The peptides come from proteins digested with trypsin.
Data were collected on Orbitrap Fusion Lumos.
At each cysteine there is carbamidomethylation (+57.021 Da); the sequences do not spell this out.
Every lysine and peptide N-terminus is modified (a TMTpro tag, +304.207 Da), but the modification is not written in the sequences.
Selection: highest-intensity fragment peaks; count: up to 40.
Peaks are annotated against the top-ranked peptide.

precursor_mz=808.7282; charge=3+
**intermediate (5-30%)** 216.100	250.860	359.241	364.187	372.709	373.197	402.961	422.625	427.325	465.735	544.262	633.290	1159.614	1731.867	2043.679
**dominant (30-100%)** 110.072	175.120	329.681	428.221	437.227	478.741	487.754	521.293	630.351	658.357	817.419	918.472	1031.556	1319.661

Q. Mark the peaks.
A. 110.072 = imm(H), 478.741 = b6-H2O^2, 521.293 = b2, 918.472 = y8, 1031.556 = y9, 437.227 = b5^2, 329.681 = b3^2, 428.221 = b5-H2O^2, 487.754 = b6^2, 630.351 = a3, 658.357 = b3, 175.120 = y1, 1319.661 = y11, 817.419 = y7, 633.290 = b8^2, 359.241 = y3, 544.262 = b7-H2O^2, 364.187 = b4-H2O^2, 1159.614 = y10, 373.197 = b4^2, 216.100 = internal-SQ

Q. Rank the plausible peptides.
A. SEHSQTMCQLTSQNEALR, probability 99%